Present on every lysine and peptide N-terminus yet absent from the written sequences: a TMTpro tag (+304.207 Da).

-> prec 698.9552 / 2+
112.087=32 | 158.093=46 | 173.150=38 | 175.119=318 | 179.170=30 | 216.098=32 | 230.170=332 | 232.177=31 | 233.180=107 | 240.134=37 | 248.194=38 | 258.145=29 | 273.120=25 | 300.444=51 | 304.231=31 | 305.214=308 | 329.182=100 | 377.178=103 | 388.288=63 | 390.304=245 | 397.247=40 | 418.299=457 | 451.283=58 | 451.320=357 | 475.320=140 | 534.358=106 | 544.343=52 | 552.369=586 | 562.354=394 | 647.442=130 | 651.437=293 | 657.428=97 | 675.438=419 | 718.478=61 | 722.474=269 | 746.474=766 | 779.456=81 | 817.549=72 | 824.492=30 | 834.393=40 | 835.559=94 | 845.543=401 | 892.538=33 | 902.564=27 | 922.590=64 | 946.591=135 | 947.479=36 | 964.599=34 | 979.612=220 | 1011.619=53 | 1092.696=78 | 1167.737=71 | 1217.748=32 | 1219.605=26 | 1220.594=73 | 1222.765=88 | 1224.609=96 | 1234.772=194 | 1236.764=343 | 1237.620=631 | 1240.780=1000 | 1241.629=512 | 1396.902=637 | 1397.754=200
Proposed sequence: LGSLAVTK
Match confidence: secure
Modifications: only the fixed ones | Elemental formula: C51[13C]14H115N11[15N]4O17 | Calculated mass: 1395.8946 Da | Precursor error: +0.9 ppm | Matched intensity: 56% | Bonds covered: 7 of 7 | Source protein: Transgelin (TAGLN, Q01995) | Protein positions: 133-140 | Cleavage: one end was not made by the enzyme | Order taken from the database: none
Interpreted peaks:
451.320: y1 +K
552.369: y2 +T
651.437: y3 +V
722.474: y4 +A
835.559: y5 +L
922.590: y6 +S
979.612: y7 +G
418.299: b1 +L
475.320: b2 +G
562.354: b3 +S
675.438: b4 +L
746.474: b5 +A
845.543: b6 +V
946.591: b7 +T
817.549: y5-H2O
544.343: b3-H2O
657.428: b4-H2O
390.304: a1
534.358: a3
647.442: a4
718.478: a5
1396.902: prec
240.134: internal GSL-H2O
258.145: internal GSL
329.182: internal GSLA
305.214: intact tag

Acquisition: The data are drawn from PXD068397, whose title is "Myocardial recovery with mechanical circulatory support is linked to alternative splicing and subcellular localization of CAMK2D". Sample from Homo sapiens. Proteolysis was carried out with trypsin. Data acquired on Q Exactive HF-X. Where isotope peaks gave a fragment's charge, it was converted to its singly charged m/z.